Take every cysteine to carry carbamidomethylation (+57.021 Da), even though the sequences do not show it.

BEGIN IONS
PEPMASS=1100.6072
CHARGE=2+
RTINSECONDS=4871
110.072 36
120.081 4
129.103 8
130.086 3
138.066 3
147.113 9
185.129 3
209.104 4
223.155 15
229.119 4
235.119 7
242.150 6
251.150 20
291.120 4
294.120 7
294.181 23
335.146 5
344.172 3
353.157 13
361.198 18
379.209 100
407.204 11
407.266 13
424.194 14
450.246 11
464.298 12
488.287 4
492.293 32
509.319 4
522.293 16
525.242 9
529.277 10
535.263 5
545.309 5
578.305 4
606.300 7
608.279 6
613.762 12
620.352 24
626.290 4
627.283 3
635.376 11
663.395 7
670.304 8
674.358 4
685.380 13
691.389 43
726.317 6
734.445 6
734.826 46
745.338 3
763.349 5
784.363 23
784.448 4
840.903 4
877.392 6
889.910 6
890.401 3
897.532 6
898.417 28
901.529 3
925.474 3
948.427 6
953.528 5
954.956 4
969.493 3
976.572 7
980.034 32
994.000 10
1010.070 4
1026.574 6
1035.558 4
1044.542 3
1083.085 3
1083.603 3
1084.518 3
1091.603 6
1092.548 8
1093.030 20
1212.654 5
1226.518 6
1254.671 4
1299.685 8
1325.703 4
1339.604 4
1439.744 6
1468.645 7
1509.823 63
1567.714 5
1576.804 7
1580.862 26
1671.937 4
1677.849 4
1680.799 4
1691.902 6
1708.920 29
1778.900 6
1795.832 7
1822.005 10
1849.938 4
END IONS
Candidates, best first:
  LQHIQAPLSWELVRPHIY (0.99)
Mods: none
Calculated mass: 2199.1953 Da
Bonds covered: 14 of 17
Protein: Thiol S-methyltransferase TMT1A (TMT1A, Q9H8H3)
Protein's organism: Homo sapiens
Annotated peaks:
immonium H	110.072
internal HI-CO	223.155
internal PH	235.119
b2	242.150
internal HI	251.150
b3-H2O	361.198
b3	379.209
internal HIQA	450.246
a4	464.298
b4	492.293
y4	529.277
b5	620.352
a6	663.395
b6-NH3	674.358
y5	685.380
b6	691.389
y6	784.448
y7	897.532
b8	901.529
b16^2+	953.528
y16^2+	980.034
b17^2+	1010.070
y8	1026.574
y17-NH3^2+	1035.558
precursor-H2O^2+	1091.603
y9	1212.654
y10	1299.685
y12	1509.823
y13	1580.862
b14	1671.937
y14-NH3	1691.902
y14	1708.920
y15	1822.005

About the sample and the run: The sample analysed here came from Homo sapiens. Sample details: material: bladder tissue; method: LC-MS/MS, Q Exactive HF. The spectra were recorded with HCD fragmentation.